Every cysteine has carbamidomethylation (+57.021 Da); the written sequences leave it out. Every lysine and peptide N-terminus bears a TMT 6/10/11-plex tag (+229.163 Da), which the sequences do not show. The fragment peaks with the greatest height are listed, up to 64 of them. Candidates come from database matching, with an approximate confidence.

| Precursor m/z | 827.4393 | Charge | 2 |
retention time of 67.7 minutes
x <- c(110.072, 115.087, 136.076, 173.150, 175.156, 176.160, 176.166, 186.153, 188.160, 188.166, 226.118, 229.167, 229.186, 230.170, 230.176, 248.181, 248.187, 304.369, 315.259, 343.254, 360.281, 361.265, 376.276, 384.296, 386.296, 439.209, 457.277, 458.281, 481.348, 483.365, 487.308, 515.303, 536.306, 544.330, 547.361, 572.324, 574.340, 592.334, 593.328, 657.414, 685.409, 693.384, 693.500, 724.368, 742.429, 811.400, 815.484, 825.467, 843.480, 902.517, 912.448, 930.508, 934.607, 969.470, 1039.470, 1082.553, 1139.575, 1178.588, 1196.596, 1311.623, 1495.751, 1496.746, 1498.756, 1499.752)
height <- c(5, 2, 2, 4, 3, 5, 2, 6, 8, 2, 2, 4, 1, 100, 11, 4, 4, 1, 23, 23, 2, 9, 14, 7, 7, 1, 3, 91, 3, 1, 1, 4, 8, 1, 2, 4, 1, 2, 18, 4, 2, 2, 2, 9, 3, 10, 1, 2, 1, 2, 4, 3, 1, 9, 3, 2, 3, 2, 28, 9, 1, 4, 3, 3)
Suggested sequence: LN[+0.9840]GGLGTSMGCK
How sure: secure, 99%
PTMs: deamidation on N2; Molecular formula: C63[13C]8H122N16[15N]2O22S2; Calculated mass: 1652.8632 Da; Precursor mass error: +0.5 ppm; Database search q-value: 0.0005; Taxon: Homo sapiens; Precursor neutral mass: 1652.864 Da; Order not fixed by the main ion series: none
Fragment annotation: 376.28 y1 | 536.31 y2 | 593.33 y3 | 724.37 y4 | 811.40 y5 | 912.45 y6 | 969.47 y7 | 1082.55 y8 | 1139.58 y9 | 1196.60 y10 | 1311.62 y11 | 343.25 b1 | 458.28 b2 | 515.30 b3 | 572.32 b4 | 685.41 b5 | 742.43 b6 | 843.48 b7 | 930.51 b8 | 1178.59 y10-H2O | 825.47 b7-H2O | 315.26 a1 | 487.31 a3 | 544.33 a4 | 657.41 a5 | 815.48 a7 | 902.52 a8 | 230.17 tag ion

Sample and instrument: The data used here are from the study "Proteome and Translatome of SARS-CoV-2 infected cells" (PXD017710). Taxon: Homo sapiens. Sample conditions: run type: fraction series; material: cells; fraction: 5. Proteins were cut into peptides with trypsin. Which instrument and fragmentation? Q Exactive HF and HCD.